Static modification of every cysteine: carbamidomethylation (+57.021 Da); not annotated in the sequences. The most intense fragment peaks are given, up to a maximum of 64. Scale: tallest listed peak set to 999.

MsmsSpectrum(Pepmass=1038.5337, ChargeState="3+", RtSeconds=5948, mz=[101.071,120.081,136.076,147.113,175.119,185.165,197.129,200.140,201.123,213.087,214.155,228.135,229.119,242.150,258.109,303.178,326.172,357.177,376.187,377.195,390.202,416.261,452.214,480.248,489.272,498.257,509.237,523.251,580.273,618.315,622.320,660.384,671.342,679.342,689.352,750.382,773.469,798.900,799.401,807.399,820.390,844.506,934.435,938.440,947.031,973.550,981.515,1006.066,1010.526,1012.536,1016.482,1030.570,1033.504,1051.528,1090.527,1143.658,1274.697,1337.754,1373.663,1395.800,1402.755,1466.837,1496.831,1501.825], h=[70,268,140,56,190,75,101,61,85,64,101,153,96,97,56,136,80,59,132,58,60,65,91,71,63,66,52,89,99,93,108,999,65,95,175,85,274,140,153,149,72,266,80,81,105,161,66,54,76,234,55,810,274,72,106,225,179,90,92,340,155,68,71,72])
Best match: EVFLEAMNVGPPEQAVQMLGEALPFIQR (0.99)
PTMs: none
Chemical formula: C140H221N35O41S2
Theoretical neutral mass: 3112.5726 Da
Precursor error: +2.2 ppm
Source protein: Ceramide-1-phosphate transfer protein (CPTP, Q5TA50)
Organism: Homo sapiens
Precursor neutral mass: 3112.579 Da
Marked peaks:
101.07	immonium Q
120.08	immonium F
175.12	y1
200.14	int VQ-CO
201.12	a2
214.16	int IQ-CO
228.14	int VQ
229.12	b2
242.15	int IQ
258.11	int EQ
303.18	y2
376.19	b3
390.20	int FLE
416.26	y3
452.21	int PPEQ
489.27	b4
523.25	int PPEQA
618.32	b5
622.32	int PPEQAV
660.38	y5
671.34	b6-H2O
689.35	b6
773.47	y6
820.39	b7
844.51	y7
934.44	b8
973.55	y8
1012.54	y18++
1016.48	b9-NH3
1030.57	y9
1033.50	b9
1090.53	b10
1143.66	y10
1274.70	y11
1402.76	y12
1501.83	y13

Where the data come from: The sample analysed here came from Homo sapiens. Sample details: material: saliva; clinical group: healthy; fraction: 3. Digestion enzyme: trypsin. The method of fragmentation was HCD.